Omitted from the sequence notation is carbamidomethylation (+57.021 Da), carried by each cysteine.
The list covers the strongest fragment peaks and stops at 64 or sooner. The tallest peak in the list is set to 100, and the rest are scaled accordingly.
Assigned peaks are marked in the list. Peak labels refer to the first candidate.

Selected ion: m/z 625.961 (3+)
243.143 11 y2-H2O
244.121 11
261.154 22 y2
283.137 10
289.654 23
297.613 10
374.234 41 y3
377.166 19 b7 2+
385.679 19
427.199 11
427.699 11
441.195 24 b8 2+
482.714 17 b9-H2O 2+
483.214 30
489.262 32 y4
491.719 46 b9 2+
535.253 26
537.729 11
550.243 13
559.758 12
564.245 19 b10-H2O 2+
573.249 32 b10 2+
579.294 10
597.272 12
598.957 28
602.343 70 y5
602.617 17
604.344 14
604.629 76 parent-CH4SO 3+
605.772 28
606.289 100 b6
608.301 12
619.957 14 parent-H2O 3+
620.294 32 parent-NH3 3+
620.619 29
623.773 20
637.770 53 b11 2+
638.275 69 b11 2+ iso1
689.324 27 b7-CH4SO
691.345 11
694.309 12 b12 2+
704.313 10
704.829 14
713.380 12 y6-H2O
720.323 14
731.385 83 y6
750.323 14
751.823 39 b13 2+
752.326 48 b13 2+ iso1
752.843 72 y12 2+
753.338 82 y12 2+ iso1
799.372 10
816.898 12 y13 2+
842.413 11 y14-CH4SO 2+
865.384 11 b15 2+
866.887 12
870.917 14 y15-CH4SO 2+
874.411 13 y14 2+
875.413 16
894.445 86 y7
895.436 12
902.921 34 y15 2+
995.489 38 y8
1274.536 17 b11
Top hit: AGDKPHM[Oxidation]QTYEIDLNK
Probability correct: 99%
Next best: none
Mods: oxidation on M7
Elemental formula: C80H126N22O28S
Cleavages seen: 14 of 15
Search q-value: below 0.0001
Precursor neutral mass: 1874.861 Da
Residues whose order the peaks leave open: P5-H6

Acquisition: Sample details: organism: Macaca fascicularis; material: sperm. Proteins were digested with trypsin. Mass spectrometer used: timsTOF Pro.